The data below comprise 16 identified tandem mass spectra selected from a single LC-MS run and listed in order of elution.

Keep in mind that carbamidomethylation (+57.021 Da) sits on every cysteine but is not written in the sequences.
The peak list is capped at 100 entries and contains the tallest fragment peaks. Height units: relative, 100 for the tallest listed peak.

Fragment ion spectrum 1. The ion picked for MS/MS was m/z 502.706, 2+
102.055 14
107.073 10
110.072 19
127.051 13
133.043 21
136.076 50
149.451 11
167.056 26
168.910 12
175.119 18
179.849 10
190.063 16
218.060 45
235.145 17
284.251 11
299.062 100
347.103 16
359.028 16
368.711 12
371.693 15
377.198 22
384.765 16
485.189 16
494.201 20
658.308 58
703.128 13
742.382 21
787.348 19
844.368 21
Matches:
- CGESGHMAR	secure
Mods: only the fixed ones
Calculated monoisotopic mass: 1003.3964 Da
Protein: Glycine-rich protein 2 (OJ1020_C02.12, A0A0P0VE43)
Marked peaks: y1 = 175.119 | y3 = 377.198 | y6 = 658.308 | y7 = 787.348 | y8 = 844.368 | b2 = 218.060 | b3 = 347.103 | a1 = 133.043 | a2 = 190.063 | p-NH3++ = 494.201 | E immonium = 102.055 | H immonium = 110.072

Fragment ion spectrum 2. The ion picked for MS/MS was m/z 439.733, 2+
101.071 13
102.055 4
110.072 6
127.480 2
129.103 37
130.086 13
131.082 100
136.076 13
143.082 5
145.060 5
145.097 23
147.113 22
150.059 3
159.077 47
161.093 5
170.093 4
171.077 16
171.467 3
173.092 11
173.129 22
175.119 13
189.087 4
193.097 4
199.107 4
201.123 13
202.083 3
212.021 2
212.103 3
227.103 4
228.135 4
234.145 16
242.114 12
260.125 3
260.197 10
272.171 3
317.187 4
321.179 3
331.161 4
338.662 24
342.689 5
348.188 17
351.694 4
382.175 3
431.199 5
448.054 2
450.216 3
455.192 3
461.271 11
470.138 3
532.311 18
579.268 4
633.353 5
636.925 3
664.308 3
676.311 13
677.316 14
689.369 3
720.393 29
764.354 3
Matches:
- SASTALNSK	secure
Mods: none
Calculated monoisotopic mass: 877.4505 Da
Marked peaks: y1 = 147.113 | y2 = 234.145 | y3 = 348.188 | y4 = 461.271 | y5 = 532.311 | y6 = 633.353 | y6++ = 317.187 | y7 = 720.393 | b2 = 159.077 | y1-H2O = 129.103 | y1-NH3 = 130.086 | y3-NH3 = 331.161 | y7-H2O++ = 351.694 | a2 = 131.082 | internal-TA-CO = 145.097 | internal-ST-CO = 161.093 | internal-ST-H2O = 171.077 | internal-TA = 173.092 | internal-ST = 189.087 | internal-NS = 202.083 | internal-LN = 228.135 | internal-AST-H2O = 242.114 | internal-AST = 260.125

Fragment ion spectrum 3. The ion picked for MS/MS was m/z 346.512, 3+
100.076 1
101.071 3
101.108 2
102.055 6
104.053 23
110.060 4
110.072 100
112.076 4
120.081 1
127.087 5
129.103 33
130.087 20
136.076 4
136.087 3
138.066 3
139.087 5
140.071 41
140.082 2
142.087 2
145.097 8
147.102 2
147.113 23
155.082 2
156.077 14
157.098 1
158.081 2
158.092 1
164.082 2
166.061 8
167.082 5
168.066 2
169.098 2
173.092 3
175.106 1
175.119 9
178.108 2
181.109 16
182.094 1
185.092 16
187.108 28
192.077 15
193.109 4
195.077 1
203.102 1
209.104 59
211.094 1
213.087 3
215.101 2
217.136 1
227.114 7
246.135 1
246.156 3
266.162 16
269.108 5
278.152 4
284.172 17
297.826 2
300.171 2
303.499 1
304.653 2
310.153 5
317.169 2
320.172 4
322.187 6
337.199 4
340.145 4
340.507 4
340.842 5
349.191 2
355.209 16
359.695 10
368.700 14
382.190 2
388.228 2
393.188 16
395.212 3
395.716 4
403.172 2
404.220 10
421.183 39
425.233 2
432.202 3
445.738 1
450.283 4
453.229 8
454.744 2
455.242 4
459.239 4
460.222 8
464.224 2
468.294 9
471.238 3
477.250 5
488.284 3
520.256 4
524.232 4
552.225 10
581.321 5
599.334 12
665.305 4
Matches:
- ETAHMLAHK	secure
Mods: none
Calculated monoisotopic mass: 1036.5124 Da
Marked peaks: y1 = 147.113 | y2 = 284.172 | y3 = 355.209 | y3++ = 178.108 | y4 = 468.294 | y5 = 599.334 | y5++ = 300.171 | y6++ = 368.700 | y6+++ = 246.135 | y7++ = 404.220 | y8++ = 454.744 | y8+++ = 303.499 | y1-H2O = 129.103 | y1-NH3 = 130.087 | y2-H2O = 266.162 | y3-H2O = 337.199 | y4-H2O = 450.283 | y8-H2O++ = 445.738 | b2-H2O = 213.087 | b4-H2O = 421.183 | b4-H2O++ = 211.094 | b5-H2O = 552.225 | b6-H2O = 665.305 | a1 = 102.055 | a2 = 203.102 | p-H2O+++ = 340.507 | internal-TA-CO = 145.097 | internal-TA-H2O = 155.082 | internal-TA = 173.092 | internal-AH-CO = 181.109 | internal-AH = 209.104 | internal-HM = 269.108 | internal-TAH = 310.153 | internal-LAH = 322.187 | internal-AHM = 340.145 | internal-HML = 382.190 | internal-AHML = 453.229 | K immonium = 101.108 | M immonium = 104.053 | H immonium = 110.072 | p-H2O+++ M+1 = 340.842

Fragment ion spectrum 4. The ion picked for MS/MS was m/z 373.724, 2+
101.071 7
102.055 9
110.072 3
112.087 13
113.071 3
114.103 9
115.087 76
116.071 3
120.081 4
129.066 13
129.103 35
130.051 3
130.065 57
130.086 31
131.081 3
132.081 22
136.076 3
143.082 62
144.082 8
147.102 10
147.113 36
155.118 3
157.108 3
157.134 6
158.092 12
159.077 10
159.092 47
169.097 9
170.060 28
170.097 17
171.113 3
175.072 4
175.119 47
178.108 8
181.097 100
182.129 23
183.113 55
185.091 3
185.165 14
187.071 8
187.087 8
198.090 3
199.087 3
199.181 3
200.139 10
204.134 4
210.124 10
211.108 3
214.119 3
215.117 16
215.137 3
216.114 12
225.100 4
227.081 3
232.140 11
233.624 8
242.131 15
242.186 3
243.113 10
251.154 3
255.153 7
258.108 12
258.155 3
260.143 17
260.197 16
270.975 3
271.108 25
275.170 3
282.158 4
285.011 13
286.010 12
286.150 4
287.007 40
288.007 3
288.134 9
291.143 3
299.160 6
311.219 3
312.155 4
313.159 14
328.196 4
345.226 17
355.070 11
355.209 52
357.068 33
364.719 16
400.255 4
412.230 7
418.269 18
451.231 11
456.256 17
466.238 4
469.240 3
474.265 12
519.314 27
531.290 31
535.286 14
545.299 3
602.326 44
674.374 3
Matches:
- QVTGTLK	probable
Mods: none
Calculated monoisotopic mass: 745.4334 Da
Protein: Os08g0177700 protein (Os08g0177700, A0A0P0XCL4)
Marked peaks: y1 = 147.113 | y2 = 260.197 | y4 = 418.269 | y5 = 519.314 | y1-H2O = 129.103 | y1-NH3 = 130.086 | y2-H2O = 242.186 | y4-H2O = 400.255 | y5-H2O++ = 251.154 | b2-H2O = 210.124 | b2-NH3 = 211.108 | b3-NH3 = 312.155 | b5-H2O = 469.240 | a1 = 101.071 | a2 = 200.139 | p-H2O++ = 364.719

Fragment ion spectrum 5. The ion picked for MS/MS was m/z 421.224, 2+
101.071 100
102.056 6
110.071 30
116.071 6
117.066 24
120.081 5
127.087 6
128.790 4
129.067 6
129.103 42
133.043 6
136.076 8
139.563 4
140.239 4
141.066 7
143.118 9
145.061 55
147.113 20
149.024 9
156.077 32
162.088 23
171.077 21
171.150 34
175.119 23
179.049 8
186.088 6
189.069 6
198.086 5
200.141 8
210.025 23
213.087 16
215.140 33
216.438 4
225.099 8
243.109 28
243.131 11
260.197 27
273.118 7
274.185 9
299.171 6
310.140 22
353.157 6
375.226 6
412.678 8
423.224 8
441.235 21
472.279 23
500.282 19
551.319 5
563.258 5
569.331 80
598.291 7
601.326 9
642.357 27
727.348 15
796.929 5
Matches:
- SGQPPDLK	secure
Mods: none
Calculated monoisotopic mass: 840.4341 Da
Marked peaks: y1 = 147.113 | y2 = 260.197 | y3 = 375.226 | y4 = 472.279 | y5 = 569.331 | b2 = 145.061 | b3 = 273.118 | y1-H2O = 129.103 | y5-H2O = 551.319 | a2 = 117.066 | internal-PPD = 310.140 | internal-PPDL = 423.224 | Q immonium = 101.071

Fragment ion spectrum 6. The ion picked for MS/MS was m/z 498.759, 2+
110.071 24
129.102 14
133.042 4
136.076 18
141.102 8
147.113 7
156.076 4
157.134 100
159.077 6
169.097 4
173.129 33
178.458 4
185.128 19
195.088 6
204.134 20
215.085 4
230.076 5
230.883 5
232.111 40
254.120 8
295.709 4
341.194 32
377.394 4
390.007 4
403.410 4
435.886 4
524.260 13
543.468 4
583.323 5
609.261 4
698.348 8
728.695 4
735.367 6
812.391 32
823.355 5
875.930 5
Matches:
- ALNDEIHGK	secure
Mods: none
Calculated monoisotopic mass: 995.5036 Da
Protein: Annexin (Os02g0753800, Q0DXH5)
Marked peaks: y1 = 147.113 | y2 = 204.134 | y3 = 341.194 | y5 = 583.323 | y6 = 698.348 | y7 = 812.391 | b2 = 185.128 | y1-H2O = 129.102 | a2 = 157.134 | internal-HG = 195.088 | internal-ND = 230.076 | H immonium = 110.071

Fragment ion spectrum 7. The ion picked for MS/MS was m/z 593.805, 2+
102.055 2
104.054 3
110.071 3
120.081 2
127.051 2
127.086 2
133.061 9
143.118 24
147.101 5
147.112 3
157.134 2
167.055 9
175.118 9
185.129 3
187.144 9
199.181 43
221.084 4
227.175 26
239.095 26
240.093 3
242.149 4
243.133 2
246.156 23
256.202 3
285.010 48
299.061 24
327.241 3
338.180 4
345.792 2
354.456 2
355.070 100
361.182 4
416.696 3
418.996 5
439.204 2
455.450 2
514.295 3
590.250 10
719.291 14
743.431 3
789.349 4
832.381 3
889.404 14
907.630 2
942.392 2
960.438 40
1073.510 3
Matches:
- ILAGLENDDAR	secure
Mods: none
Calculated monoisotopic mass: 1185.5990 Da
Protein: Pyruvate kinase (Os04g0677500, Q0J908)
Marked peaks: y1 = 175.118 | y2 = 246.156 | y3 = 361.182 | y5 = 590.250 | y6 = 719.291 | y7 = 832.381 | y7++ = 416.696 | y8 = 889.404 | y9 = 960.438 | y10 = 1073.510 | b2 = 227.175 | a2 = 199.181 | internal-LAG = 242.149 | E immonium = 102.055

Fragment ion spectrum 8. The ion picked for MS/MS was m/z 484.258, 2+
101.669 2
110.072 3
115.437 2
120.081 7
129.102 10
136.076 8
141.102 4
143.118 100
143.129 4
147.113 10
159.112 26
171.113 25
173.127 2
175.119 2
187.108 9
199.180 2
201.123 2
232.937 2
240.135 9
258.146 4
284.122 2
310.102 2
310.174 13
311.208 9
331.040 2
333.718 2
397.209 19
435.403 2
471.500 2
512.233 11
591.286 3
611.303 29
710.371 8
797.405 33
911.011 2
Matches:
- GLSVVDSYK	secure
Mods: none
Calculated monoisotopic mass: 966.5022 Da
Protein: Farnesyl pyrophosphate synthase (Os05g0543400, A0A0P0WQN9)
Marked peaks: y1 = 147.113 | y2 = 310.174 | y3 = 397.209 | y4 = 512.233 | y5 = 611.303 | y6 = 710.371 | y7 = 797.405 | b2 = 171.113 | b3 = 258.146 | y1-H2O = 129.102 | b3-H2O = 240.135 | a2 = 143.118 | internal-SV-CO = 159.112 | internal-LS-CO = 173.127 | internal-SV = 187.108 | internal-LS = 201.123 | Y immonium = 136.076

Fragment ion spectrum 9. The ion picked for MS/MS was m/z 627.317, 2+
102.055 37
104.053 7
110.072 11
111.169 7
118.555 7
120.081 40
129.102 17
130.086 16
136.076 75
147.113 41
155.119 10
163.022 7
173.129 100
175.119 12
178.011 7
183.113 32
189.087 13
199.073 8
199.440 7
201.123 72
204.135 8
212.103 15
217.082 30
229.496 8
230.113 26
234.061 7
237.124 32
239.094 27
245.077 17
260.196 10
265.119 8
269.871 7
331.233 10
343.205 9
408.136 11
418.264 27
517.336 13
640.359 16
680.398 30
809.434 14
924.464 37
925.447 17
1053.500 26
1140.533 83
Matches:
- ISEDEYVSAIK	secure
Mods: none
Calculated monoisotopic mass: 1252.6187 Da
Marked peaks: y1 = 147.113 | y2 = 260.196 | y3 = 331.233 | y4 = 418.264 | y5 = 517.336 | y6 = 680.398 | y7 = 809.434 | y8 = 924.464 | y9 = 1053.500 | y10 = 1140.533 | b2 = 201.123 | y1-H2O = 129.102 | y1-NH3 = 130.086 | b2-H2O = 183.113 | a2 = 173.129 | internal-SE-CO = 189.087 | internal-SE = 217.082 | internal-ED = 245.077 | internal-DEY = 408.136 | E immonium = 102.055 | Y immonium = 136.076

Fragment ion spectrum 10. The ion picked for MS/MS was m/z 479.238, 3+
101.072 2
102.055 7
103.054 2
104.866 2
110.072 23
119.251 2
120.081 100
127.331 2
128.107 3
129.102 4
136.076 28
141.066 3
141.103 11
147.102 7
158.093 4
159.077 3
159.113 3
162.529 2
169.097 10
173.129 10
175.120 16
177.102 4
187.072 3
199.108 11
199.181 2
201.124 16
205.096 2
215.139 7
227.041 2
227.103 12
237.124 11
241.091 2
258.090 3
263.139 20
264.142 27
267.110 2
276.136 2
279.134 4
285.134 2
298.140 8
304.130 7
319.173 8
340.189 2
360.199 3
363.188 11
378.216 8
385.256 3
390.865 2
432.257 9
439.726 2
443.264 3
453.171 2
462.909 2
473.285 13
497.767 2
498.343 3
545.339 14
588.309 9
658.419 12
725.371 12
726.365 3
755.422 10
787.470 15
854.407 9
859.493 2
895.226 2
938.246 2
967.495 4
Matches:
- FGTYLEHDIGQR	secure
Mods: none
Calculated monoisotopic mass: 1434.6892 Da
Protein: Annexin (Os09g0394900, Q0J1Y0)
Marked peaks: y1 = 175.120 | y3 = 360.199 | y4 = 473.285 | y5 = 588.309 | y6 = 725.371 | y6++ = 363.188 | y7 = 854.407 | y8 = 967.495 | b2 = 205.096 | y1-NH3 = 158.093 | a2 = 177.102 | internal-GT-H2O = 141.066 | internal-GT = 159.077 | internal-EH = 267.110 | Q immonium = 101.072 | E immonium = 102.055 | H immonium = 110.072 | F immonium = 120.081 | Y immonium = 136.076

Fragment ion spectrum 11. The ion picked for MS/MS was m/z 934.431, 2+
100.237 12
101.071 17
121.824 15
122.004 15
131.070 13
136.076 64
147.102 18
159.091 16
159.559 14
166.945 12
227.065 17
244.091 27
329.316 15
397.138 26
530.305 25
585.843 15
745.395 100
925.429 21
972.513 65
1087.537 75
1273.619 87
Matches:
- QDSTYWDNISQGGLQR	probable
Mods: none
Calculated monoisotopic mass: 1866.8497 Da
Marked peaks: y5 = 530.305 | y7 = 745.395 | y9 = 972.513 | y10 = 1087.537 | y11 = 1273.619 | b2 = 244.091 | b2-NH3 = 227.065 | a1 = 101.071 | p-H2O++ = 925.429 | Y immonium = 136.076 | W immonium = 159.091

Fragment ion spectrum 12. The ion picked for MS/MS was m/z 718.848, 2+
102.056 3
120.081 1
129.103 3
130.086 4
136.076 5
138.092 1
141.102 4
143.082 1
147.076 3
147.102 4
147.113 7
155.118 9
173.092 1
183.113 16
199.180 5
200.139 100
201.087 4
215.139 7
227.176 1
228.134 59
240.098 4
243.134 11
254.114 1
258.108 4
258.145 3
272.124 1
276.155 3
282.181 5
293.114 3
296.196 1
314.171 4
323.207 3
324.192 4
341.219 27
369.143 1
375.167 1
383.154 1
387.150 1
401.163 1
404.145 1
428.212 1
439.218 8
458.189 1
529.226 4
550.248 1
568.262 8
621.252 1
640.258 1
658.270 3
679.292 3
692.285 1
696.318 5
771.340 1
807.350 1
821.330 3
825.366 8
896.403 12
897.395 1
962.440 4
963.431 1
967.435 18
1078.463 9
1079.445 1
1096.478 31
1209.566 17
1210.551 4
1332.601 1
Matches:
- NLIEAAEQEYEK	secure
Mods: none
Calculated monoisotopic mass: 1435.6831 Da
Marked peaks: y1 = 147.113 | y2 = 276.155 | y3 = 439.218 | y4 = 568.262 | y5 = 696.318 | y6 = 825.366 | y7 = 896.403 | y8 = 967.435 | y9 = 1096.478 | y10 = 1209.566 | b2 = 228.134 | b3 = 341.219 | y1-H2O = 129.103 | y1-NH3 = 130.086 | y2-H2O = 258.145 | y4-H2O = 550.248 | y5-NH3 = 679.292 | y6-H2O = 807.350 | y9-H2O = 1078.463 | y9-NH3 = 1079.445 | b3-H2O = 323.207 | b3-NH3 = 324.192 | a2 = 200.139 | internal-AA = 143.082 | internal-EA-CO = 173.092 | internal-LI-CO = 199.180 | internal-EA = 201.087 | internal-IE-CO = 215.139 | internal-LI = 227.176 | internal-EQ-H2O = 240.098 | internal-IE = 243.134 | internal-EAA-H2O = 254.114 | internal-EQ = 258.108 | internal-EAA = 272.124 | internal-EY = 293.114 | internal-IEA = 314.171 | internal-EQE-H2O = 369.143 | internal-EQE = 387.150 | internal-AEQE = 458.189 | E immonium = 102.056 | Y immonium = 136.076

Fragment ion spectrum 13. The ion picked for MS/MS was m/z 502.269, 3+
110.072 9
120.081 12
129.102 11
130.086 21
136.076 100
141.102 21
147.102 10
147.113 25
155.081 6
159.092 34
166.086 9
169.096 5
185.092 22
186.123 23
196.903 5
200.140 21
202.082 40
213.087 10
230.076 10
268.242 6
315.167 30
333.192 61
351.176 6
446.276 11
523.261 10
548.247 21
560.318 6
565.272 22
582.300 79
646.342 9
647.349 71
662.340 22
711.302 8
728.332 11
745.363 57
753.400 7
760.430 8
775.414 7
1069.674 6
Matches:
- NVRPDYLSNIWK	secure
Mods: none
Calculated monoisotopic mass: 1503.7834 Da
Protein: Superoxide dismutase [Mn], mitochondrial (SODA, Q43008)
Marked peaks: y1 = 147.113 | y2 = 333.192 | y3 = 446.276 | y4 = 560.318 | y5 = 647.349 | y6 = 760.430 | y10++ = 646.342 | b5 = 582.300 | b6 = 745.363 | y1-H2O = 129.102 | y1-NH3 = 130.086 | b5-NH3 = 565.272 | b6-NH3 = 728.332 | a2 = 186.123 | internal-PD-CO = 185.092 | internal-SN = 202.082 | internal-PD = 213.087 | internal-LSN = 315.167 | Y immonium = 136.076 | W immonium = 159.092

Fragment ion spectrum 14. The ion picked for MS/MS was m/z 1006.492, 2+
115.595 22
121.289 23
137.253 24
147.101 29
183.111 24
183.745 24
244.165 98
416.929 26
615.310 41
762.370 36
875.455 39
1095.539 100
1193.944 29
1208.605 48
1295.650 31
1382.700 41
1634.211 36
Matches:
- GVSSGGGQSSLGYLFGGGEAPK	probable
Mods: none
Calculated monoisotopic mass: 2010.9647 Da
Protein: Protein SPIRAL1-like 3 (Os12g0502000, Q2QQ99)
Marked peaks: y2 = 244.165 | y7 = 615.310 | y8 = 762.370 | y9 = 875.455 | y11 = 1095.539 | y12 = 1208.605 | y13 = 1295.650 | y14 = 1382.700

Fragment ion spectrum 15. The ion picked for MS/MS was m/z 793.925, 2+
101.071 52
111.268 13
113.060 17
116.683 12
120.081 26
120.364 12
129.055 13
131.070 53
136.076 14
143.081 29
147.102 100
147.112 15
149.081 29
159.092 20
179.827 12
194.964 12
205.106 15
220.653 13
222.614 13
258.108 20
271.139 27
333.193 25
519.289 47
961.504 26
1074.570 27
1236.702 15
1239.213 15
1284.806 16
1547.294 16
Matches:
- AAQELLDEVVSVWK	secure
Mods: none
Calculated monoisotopic mass: 1585.8352 Da
Marked peaks: y1 = 147.112 | y2 = 333.193 | y4 = 519.289 | y8 = 961.504 | y9 = 1074.570 | b2 = 143.081 | b3 = 271.139 | Q immonium = 101.071 | W immonium = 159.092

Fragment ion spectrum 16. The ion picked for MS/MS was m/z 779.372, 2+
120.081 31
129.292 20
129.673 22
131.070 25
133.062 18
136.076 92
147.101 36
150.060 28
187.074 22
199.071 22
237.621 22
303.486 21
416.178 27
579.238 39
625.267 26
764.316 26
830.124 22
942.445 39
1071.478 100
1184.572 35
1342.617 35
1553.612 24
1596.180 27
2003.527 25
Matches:
- SQSALEGLFGDMFR	probable
Mods: none
Calculated monoisotopic mass: 1556.7293 Da
Protein: Uncharacterized protein (OsJ_00497, B9ET10)
Marked peaks: y5 = 625.267 | y8 = 942.445 | y9 = 1071.478 | y10 = 1184.572 | b2-NH3 = 199.071 | F immonium = 120.081

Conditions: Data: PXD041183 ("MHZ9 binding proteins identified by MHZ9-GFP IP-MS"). The specimen is from Oryza sativa. Conditions of this sample: material: etiolated seedlings; treatment: ethylene; dose: 10 μL/L; time: 8 h ethylene, 2-day-old seedlings; extract: GFP-Trap immunoprecipitation. Enzyme used for proteolysis: trypsin. These spectra were measured on Q Exactive.